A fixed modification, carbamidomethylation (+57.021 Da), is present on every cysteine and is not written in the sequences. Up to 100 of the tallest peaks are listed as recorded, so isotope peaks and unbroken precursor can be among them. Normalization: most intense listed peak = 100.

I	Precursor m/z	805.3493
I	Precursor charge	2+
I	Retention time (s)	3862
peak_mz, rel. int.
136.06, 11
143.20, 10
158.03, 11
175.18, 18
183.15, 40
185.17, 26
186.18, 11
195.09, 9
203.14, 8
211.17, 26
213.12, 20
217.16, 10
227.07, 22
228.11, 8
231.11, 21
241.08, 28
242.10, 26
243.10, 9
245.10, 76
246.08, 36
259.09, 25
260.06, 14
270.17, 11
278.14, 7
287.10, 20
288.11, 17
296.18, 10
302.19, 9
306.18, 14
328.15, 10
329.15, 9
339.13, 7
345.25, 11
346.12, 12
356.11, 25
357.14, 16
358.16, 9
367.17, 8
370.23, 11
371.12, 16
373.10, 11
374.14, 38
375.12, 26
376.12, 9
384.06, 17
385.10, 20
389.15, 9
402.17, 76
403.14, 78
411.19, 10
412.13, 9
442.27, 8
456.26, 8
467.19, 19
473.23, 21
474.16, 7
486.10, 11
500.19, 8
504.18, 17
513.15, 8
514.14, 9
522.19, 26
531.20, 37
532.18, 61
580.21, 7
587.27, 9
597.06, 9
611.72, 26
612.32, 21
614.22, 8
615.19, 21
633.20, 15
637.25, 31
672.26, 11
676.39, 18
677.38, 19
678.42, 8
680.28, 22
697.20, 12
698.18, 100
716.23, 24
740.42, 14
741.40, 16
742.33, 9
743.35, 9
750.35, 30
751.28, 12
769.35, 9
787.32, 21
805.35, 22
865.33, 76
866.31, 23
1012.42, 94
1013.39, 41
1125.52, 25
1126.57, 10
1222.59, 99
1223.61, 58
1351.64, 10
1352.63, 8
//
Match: EEEPLFDIDSEMR, strong
Mods: none
Molecular formula: C68H104N16O27S
Monoisotopic mass: 1608.6978 Da
Error: -8.5 ppm
Share of listed intensity explained: 33%
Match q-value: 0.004
From protein: Titin (TTN, Q8WZ42)
Residues: 27108-27120
Neutral mass: 1608.684 Da
Ion assignments:
* 158.03 = y1-NH3
* 175.18 = y1
* 231.11 = a2
* 241.08 = b2-H2O
* 259.09 = b2
* 306.18 = y2
* 467.19 = b4-H2O
* 504.18 = y4-H2O
* 522.19 = y4
* 580.21 = b5-H2O
* 637.25 = y5
* 676.39 = y11²⁺
* 750.35 = y6
* 751.28 = y6 iso1
* 865.33 = y7
* 866.31 = y7 iso1
* 1012.42 = y8
* 1013.39 = y8 iso1
* 1125.52 = y9
* 1126.57 = y9 iso1
* 1222.59 = y10
* 1223.61 = y10 iso1
* 1351.64 = y11
* 1352.63 = y11 iso1

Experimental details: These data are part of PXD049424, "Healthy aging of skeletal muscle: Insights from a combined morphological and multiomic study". The origin of the sample is Homo sapiens. Experimental condition: material: skeletal muscle biopsy; clinical group: healthy (no neuromuscular disorder); extract: whole tissue protein lysate, tryptic digest. Peptides were produced with trypsin as the protease. Tandem mass spectra were obtained on Orbitrap Fusion Lumos by means of HCD fragmentation. Fragments were measured at unit resolution, so match them within 0.5 m/z.